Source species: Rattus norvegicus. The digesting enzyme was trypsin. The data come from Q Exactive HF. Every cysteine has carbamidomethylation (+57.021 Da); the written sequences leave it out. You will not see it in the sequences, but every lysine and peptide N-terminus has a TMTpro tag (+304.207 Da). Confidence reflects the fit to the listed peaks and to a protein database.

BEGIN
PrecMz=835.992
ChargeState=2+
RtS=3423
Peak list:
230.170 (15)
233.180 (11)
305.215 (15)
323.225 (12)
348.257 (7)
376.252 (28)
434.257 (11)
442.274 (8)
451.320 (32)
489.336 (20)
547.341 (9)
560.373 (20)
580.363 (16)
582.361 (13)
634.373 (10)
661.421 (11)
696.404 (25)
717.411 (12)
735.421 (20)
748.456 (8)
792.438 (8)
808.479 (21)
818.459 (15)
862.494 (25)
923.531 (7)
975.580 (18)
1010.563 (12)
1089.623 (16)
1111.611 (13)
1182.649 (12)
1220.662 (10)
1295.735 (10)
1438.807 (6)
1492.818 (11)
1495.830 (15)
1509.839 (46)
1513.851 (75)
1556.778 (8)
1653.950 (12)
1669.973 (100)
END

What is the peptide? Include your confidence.
ALATSNINMK
Certainty: almost certain

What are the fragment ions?
305.215 → cleaved tag
348.257 → a1
376.252 → b1
451.320 → y1
489.336 → b2
560.373 → b3
582.361 → y2
661.421 → b4
696.404 → y3
748.456 → b5
862.494 → b6
923.531 → y5
975.580 → b7
1010.563 → y6
1089.623 → b8
1111.611 → y7
1182.649 → y8
1220.662 → b9
1295.735 → y9

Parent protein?
EH domain binding protein 1 (Ehbp1, F1LVX2), residues 113 to 122; the same sequence is also encoded elsewhere (other genes: 1).

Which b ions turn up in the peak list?
b1, b2, b3, b4, b5, b6, b7, b8 and b9.

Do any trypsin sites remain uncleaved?
Zero.

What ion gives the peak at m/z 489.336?
The ion observed at m/z 489.336 is b2. It represents the first 2 residues (AL), charge 1+.